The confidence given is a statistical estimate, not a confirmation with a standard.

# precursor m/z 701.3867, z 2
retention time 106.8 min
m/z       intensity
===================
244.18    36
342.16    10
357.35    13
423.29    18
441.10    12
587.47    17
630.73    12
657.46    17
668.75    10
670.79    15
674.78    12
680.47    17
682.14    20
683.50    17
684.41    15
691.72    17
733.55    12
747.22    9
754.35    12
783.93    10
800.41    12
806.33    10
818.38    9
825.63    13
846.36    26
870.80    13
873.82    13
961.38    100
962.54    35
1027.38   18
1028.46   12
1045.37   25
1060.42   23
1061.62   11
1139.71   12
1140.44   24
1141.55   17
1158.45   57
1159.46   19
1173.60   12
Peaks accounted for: {"y2 +PK": 244.18, "y7": 846.36, "y8 +D": 961.38, "y9 +V": 1060.42, "y10 +L": 1173.60, "y10²⁺": 587.47, "b3 +EVL": 342.16, "b4 +V": 441.10, "b7 +DFD": 818.38, "b9 +NL": 1045.37, "b10 +L": 1158.45, "b9-H2O": 1027.38, "b10-H2O": 1140.44, "y8+i": 962.54, "b9-H2O+i": 1028.46, "b10-H2O+i": 1141.55, "b10+i": 1159.46}
Suggested sequence: EVLVDFDNLLPK
Match confidence: confident
Calculated monoisotopic mass: 1400.7551 Da | Share of listed intensity explained: 59% | Cleavages seen: 7 of 11 | Precursor neutral mass: 1400.759 Da | Residues whose order the peaks leave open: E1-V2, F6-D7, N8-L9, P11-K12

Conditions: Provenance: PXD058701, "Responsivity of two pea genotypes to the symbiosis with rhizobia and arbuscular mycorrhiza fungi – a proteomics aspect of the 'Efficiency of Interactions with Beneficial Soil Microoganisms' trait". The sample derives from Lathyrus oleraceus. Sample details: strain: k-3358 (low responsive); material: root; treatment: non-inoculated control; time: 4 weeks growth; medium: non-sterile soil. The proteins underwent trypsin digestion. Instrument: LTQ Orbitrap, CID. Fragments were measured at unit resolution, so match them within 0.5 m/z.